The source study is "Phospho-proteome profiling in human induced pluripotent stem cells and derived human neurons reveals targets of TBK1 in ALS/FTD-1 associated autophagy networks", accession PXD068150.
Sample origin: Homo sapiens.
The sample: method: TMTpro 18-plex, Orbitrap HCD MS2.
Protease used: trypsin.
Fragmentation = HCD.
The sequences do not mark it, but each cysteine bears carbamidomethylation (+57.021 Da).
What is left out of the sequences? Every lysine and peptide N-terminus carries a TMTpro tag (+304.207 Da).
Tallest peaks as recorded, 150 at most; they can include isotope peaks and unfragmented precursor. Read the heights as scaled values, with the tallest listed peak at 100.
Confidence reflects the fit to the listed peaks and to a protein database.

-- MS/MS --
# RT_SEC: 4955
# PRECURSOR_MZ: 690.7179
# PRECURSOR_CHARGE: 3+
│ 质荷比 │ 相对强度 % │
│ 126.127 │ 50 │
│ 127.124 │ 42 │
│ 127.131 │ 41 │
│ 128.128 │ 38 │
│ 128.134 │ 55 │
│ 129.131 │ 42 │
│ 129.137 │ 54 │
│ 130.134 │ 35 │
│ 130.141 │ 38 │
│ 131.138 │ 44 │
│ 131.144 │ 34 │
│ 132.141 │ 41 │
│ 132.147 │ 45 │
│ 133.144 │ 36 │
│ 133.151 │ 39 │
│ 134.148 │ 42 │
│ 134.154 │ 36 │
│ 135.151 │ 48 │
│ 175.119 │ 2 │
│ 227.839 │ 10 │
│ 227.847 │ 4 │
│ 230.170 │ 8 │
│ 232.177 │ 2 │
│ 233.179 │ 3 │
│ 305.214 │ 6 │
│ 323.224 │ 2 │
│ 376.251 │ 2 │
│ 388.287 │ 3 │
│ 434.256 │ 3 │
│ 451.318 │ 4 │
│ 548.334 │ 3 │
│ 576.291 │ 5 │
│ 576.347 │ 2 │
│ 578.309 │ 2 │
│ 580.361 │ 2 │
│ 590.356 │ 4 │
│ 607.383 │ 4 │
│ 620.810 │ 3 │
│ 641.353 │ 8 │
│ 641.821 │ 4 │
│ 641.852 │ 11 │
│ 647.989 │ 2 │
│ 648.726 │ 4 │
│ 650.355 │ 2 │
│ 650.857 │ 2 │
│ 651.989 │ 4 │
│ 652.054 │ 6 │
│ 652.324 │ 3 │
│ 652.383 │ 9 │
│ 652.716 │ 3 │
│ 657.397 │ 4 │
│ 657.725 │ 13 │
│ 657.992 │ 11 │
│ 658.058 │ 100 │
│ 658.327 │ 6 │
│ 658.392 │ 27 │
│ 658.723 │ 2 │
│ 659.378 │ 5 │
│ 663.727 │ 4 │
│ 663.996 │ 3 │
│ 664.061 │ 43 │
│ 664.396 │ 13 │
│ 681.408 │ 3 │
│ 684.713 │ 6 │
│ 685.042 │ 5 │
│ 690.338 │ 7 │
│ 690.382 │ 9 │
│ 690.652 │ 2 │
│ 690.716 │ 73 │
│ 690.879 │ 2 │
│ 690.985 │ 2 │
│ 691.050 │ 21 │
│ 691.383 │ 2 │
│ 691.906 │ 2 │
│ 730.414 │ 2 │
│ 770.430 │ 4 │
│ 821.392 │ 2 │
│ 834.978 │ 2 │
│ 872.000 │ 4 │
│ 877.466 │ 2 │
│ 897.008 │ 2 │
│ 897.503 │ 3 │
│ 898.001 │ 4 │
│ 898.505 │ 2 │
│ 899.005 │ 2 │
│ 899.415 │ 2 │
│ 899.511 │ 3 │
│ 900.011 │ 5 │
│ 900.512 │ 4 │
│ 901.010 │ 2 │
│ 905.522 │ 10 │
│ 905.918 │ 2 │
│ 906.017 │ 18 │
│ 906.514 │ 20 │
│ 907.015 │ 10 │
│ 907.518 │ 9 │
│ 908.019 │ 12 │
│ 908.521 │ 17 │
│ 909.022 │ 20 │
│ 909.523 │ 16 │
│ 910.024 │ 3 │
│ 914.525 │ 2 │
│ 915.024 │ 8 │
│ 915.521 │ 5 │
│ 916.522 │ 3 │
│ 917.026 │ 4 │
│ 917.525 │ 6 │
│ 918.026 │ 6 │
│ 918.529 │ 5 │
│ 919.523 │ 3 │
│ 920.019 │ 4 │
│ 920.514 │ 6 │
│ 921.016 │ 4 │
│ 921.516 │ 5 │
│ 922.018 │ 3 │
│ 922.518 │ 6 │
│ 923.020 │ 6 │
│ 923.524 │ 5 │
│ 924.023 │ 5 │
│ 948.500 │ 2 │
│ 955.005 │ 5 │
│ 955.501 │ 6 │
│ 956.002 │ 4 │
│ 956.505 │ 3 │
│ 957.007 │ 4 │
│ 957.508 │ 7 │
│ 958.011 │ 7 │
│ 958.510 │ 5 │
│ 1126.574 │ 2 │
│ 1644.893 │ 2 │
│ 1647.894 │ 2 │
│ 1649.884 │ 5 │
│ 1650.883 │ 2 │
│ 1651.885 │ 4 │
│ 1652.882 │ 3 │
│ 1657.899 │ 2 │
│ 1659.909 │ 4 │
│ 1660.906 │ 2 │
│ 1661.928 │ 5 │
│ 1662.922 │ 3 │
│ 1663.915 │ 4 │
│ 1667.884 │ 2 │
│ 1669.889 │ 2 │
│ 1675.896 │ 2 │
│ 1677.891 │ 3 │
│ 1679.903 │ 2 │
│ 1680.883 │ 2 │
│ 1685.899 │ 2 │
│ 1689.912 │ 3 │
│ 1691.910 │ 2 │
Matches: {"ERS[+79.9663]AEKTEK": "secure"}
Elemental formula: C67[13C]21H152N17[15N]6O30P
Monoisotopic mass: 2069.1340 Da
Error: -1.0 ppm
Bonds covered: 6 of 8
Source protein: Thyroid hormone receptor-associated protein 3 (THRAP3, Q9Y2W1)
Organism: Homo sapiens
Observed mass: 2069.132 Da
Fragment annotation: tag reporter (126.13) | tag reporter (127.12) | tag reporter (127.13) | tag reporter (128.13) | tag reporter (128.13) | tag reporter (129.13) | tag reporter (129.14) | tag reporter (130.13) | tag reporter (130.14) | tag reporter (131.14) | tag reporter (131.14) | tag reporter (132.14) | tag reporter (132.15) | tag reporter (133.14) | tag reporter (133.15) | tag reporter (134.15) | tag reporter (134.15) | tag reporter (135.15) | tag ion (305.21) | b1+ (434.26) | y1+ (451.32) | y2+ (580.36) | b2+ (590.36) | y6++ (657.40) | precursor-H3PO4+++ (658.06) | precursor-H3PO4+++ isotope (658.39) | precursor-H3PO4+++ 2nd isotope (658.72) | b3-H3PO4+ (659.38) | y3+ (681.41) | precursor-H2O+++ (684.71) | precursor-H2O+++ isotope (685.04) | precursor+++ (690.72) | precursor+++ isotope (691.05) | precursor+++ 2nd isotope (691.38) | b4-H3PO4+ (730.41)